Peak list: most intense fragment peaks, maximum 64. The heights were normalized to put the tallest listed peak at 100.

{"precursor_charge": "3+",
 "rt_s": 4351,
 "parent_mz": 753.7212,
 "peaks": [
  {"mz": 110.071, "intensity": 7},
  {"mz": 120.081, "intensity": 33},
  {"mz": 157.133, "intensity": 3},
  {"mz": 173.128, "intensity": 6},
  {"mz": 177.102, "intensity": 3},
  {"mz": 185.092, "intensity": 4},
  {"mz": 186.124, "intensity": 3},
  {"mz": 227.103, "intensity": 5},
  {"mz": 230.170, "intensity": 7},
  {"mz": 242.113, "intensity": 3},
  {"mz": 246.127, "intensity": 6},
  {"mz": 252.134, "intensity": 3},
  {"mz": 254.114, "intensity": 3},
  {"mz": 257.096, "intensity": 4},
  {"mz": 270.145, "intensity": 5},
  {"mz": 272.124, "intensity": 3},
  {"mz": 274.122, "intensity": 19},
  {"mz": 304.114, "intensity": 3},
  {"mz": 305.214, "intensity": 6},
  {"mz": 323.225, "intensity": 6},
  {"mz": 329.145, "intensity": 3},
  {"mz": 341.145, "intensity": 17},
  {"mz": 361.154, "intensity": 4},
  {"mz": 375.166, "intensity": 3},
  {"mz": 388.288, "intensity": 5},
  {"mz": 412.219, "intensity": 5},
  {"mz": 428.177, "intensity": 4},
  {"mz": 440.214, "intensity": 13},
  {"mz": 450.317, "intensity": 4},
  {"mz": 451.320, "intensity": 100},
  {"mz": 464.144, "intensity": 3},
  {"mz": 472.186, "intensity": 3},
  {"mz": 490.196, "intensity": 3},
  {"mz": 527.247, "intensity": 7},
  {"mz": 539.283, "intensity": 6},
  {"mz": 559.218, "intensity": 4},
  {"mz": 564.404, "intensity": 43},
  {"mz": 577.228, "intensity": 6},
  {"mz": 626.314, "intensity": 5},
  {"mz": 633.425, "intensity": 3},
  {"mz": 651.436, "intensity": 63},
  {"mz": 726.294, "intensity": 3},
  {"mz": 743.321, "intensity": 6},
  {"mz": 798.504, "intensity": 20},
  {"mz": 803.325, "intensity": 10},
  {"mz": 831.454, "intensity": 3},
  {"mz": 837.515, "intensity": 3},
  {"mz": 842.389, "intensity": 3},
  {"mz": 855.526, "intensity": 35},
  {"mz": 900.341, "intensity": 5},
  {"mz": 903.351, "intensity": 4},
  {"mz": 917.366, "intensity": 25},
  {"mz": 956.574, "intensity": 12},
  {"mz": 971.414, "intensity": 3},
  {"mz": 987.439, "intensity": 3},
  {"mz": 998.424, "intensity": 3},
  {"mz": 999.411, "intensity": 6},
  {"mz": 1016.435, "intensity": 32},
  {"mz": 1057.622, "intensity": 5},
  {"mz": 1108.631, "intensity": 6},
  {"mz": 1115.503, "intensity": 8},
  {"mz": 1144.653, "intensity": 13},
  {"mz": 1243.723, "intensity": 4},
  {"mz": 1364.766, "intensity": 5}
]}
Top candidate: LC[+57.0215]SESPENVVSTTGFSIK[+304.2071], probability 0.99
Elemental formula: C91[13C]7H160N22[15N]2O34S
Theoretical neutral mass: 2258.1425 Da
Precursor mass error: -0.3 ppm
Intensity explained: 82%
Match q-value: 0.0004
Observed mass: 2258.142 Da
Assigned peaks:
ion	m/z
imm. F	120.08
int. SP	185.09
int. PE	227.10
a2	246.13
b2	274.12
int. SES	304.11
cleaved tag	305.21
int. PEN	341.15
b3	361.15
int. SPEN	428.18
int. PENV	440.21
y1	451.32
int. C[+57.0215]SES	464.14
b4-H2O	472.19
b4	490.20
int. PENVV	539.28
b5-H2O	559.22
y2	564.40
b5	577.23
int. PENVVS	626.31
y3-H2O	633.43
y3	651.44
y4	798.50
b7	803.33
y5-H2O	837.52
y5	855.53
b8-NH3	900.34
b8	917.37
y6	956.57
b9-H2O	998.42
b9-NH3	999.41
b9	1016.44
y7	1057.62
b10	1115.50
y8	1144.65
y9	1243.72

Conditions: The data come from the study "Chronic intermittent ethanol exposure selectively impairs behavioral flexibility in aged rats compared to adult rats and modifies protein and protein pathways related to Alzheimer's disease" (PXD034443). Sample origin: Rattus norvegicus. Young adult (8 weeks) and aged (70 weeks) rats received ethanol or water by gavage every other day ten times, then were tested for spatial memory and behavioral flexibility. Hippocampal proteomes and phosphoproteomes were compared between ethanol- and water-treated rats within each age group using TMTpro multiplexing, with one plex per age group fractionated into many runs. Experimental condition: material: hippocampus; time: young adult (8 weeks old at start); tmt mix: ethanol gavage and water gavage rats; fraction: 21. Proteolysis was carried out with trypsin. MS/MS acquired on Q Exactive HF.